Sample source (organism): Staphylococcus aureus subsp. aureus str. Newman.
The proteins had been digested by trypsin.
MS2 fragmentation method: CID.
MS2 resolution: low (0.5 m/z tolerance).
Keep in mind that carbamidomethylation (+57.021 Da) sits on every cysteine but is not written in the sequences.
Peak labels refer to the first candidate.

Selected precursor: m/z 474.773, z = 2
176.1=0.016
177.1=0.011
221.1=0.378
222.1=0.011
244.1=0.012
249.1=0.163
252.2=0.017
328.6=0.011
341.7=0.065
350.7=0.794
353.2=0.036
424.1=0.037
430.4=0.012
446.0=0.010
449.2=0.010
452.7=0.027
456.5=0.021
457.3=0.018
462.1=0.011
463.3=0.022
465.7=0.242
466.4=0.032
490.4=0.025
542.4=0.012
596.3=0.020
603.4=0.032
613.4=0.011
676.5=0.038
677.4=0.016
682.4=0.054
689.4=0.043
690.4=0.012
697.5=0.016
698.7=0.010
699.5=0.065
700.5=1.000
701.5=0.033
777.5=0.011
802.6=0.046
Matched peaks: 252.2 (y(2)), 353.2 (y(3)), 490.4 (y(4)), 603.4 (y(5)), 700.5 (y(6)), 350.7 (y(6)++), 249.1 (b(2)), 596.3 (b(5)), 682.4 (y(6)-H2O), 341.7 (y(6)-H2O++), 221.1 (a(2)), 465.7 (p-H2O++), 701.5 (y(6) 13C)
Best candidate: TFPLHTPK[Label:13C(6)15N(2)]
Confidence: secure
Elemental formula: C39[13C]6H69N9[15N]2O11
Matched intensity: 84%
Protein: Large ribosomal subunit protein bL19 (rplS, A6QGE1)
Species: Staphylococcus aureus
Order not fixed by the main ion series: T1-F2, P7-K8